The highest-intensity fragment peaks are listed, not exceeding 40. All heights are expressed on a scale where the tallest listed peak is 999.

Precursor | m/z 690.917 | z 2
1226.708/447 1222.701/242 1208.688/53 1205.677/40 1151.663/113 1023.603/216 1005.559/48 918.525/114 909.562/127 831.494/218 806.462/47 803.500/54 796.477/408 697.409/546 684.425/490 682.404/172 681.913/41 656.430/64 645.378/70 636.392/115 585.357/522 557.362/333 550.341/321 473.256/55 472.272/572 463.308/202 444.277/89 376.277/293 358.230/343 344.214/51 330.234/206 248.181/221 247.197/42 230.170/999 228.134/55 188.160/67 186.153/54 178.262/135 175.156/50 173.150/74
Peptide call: [TMT6plex]-QNIVFSSK[TMT6plex] (prob. 99%)
PTMs: a TMT 6/10/11-plex tag on the N-terminus and a TMT 6/10/11-plex tag on K8
Calculated mass: 1379.8178 Da
Explained intensity: 77%
Bonds covered: 7 of 7
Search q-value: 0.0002
Protein match: Leucine-rich PPR motif-containing protein, mitochondrial (Lrpprc, G3GV47)
Position in protein: 1060-1067
Species: Cricetulus griseus
Measured neutral mass: 1379.819 Da
Labelled peaks:
228.134 → int NI
230.170 → intact tag
330.234 → a1
358.230 → b1
376.277 → y1
444.277 → a2
463.308 → y2
472.272 → b2
550.341 → y3
557.362 → a3
585.357 → b3
656.430 → a4
681.913 → prec-H2O^2
682.404 → prec-NH3^2
684.425 → b4
697.409 → y4
796.477 → y5
803.500 → a5
831.494 → b5
909.562 → y6
918.525 → b6
1005.559 → b7
1023.603 → y7

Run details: Material from Cricetulus griseus was analysed. The sample: tmt channels: CHO-K1-IgG cells, CHL-YN-IgG cells, lung tissue (triplicates); fraction: 12. Proteolysis: trypsin. Setup: Orbitrap Fusion Lumos, HCD.